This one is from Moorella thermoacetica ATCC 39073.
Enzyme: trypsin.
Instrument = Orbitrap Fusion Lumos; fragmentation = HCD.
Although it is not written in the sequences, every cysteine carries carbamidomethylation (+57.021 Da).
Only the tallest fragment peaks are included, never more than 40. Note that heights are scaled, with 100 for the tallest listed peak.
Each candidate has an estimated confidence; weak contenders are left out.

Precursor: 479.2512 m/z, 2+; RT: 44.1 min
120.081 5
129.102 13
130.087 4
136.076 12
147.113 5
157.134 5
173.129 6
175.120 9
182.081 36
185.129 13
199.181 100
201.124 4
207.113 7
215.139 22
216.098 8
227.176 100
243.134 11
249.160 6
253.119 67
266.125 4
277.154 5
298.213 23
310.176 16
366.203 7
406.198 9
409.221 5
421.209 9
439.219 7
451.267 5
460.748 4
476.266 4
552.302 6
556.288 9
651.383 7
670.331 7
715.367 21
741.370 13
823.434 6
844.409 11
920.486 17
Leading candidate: LEYIEYK 0.99
Mods: none | Formula: C46H68N8O14 | Theoretical neutral mass: 956.4855 Da | Precursor error: +2.4 ppm | Backbone bonds with an ion: 6 of 6 | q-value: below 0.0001 | Observed mass: 956.488 Da | Order not shown by the fragments: none
Interpreted peaks:
y1-H2O+: 129.102
y1-NH3+: 130.087
Imm-Y: 136.076
y1+: 147.113
a2+: 215.139
b2+: 243.134
y2+: 310.176
b3+: 406.198
y3-H2O+: 421.209
y3+: 439.219
y4+: 552.302
y5+: 715.367
y6+: 844.409
Probably co-isolated: VTTALHQLKPGDTVYLR/4 at m/z 478.77, with y1+ 175.120, b2+ 201.124, y3+ 451.267, y5+ 651.383, y7+ 823.434, y8+ 920.486